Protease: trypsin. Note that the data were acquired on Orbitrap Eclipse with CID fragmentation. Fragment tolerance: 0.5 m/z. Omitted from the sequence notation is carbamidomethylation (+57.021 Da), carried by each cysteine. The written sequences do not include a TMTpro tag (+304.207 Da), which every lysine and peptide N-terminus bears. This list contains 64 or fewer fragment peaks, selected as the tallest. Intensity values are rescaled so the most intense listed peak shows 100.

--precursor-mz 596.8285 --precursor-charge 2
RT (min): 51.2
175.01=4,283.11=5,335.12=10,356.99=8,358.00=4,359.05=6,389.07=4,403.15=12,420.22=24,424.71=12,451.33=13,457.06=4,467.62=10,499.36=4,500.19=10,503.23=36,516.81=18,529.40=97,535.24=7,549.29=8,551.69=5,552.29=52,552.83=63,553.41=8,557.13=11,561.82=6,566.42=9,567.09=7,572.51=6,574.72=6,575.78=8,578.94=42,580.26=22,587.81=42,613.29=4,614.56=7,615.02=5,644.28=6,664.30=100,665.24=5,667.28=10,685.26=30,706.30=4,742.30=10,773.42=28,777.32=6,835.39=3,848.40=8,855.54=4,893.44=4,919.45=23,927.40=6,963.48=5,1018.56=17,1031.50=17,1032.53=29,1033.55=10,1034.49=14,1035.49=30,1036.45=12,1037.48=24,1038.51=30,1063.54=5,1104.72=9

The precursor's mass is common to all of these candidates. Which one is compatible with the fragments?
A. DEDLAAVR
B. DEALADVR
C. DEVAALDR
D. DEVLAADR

A, sequence DEDLAAVR. b and y ions matched: 11 for A, 8 for B, 7 for C and 6 for D.

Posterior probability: 99%
Assignments: y1 175.01, b1 420.22, y5 529.40, b2 549.29, prec-H2O^2 587.81, y6 644.28, b3 664.30, b3+i 665.24, y7 773.42, b4 777.32, b5 848.40, b6 919.45, b7 1018.56